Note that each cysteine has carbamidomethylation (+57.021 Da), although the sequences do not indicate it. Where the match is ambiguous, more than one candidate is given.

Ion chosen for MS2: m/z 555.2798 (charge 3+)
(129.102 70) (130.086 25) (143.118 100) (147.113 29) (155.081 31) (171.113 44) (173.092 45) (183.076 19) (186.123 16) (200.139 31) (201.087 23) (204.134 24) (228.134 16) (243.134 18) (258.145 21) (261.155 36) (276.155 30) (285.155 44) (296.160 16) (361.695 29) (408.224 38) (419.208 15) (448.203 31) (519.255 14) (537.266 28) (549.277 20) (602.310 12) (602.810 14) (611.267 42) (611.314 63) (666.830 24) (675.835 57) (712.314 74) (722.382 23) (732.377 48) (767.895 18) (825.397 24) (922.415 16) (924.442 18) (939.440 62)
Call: EALELRDN(deam)GKEFGGK
Reliability: 98%
Modifications: deamidation on N8
Elemental formula: C71H114N20O26
Theoretical neutral mass: 1662.8213 Da
Precursor error: -2.2 ppm
Intensity explained: 58%
Backbone bonds with an ion: 11 of 14
Source protein: Enolase (eno, B5Y9E0)
Protein positions: 52-66
Organism: Coprothermobacter proteolyticus
Measured neutral mass: 1662.818 Da
Assignments:
y1 147.113
y2 204.134
y3 261.155
y4 408.224
y5 537.266
y7 722.382
y7++ 361.695
y8++ 419.208
y11++ 611.314
y12++ 675.835
y13++ 732.377
y14++ 767.895
b2 201.087
y1-H2O 129.102
y1-NH3 130.086
y2-H2O 186.123
y5-H2O 519.255
y11-H2O++ 602.310
y12-H2O++ 666.830
b2-H2O 183.076
b3-H2O 296.160
b8-H2O 924.442
a2 173.092
precursor-H2O+++ 549.277
internal LE 243.134
internal KE 258.145
y11-H2O++ iso1 602.810

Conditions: The peptides result from digestion with trypsin. The peptide ions were fragmented by HCD; the mass spectrometer was Q Exactive.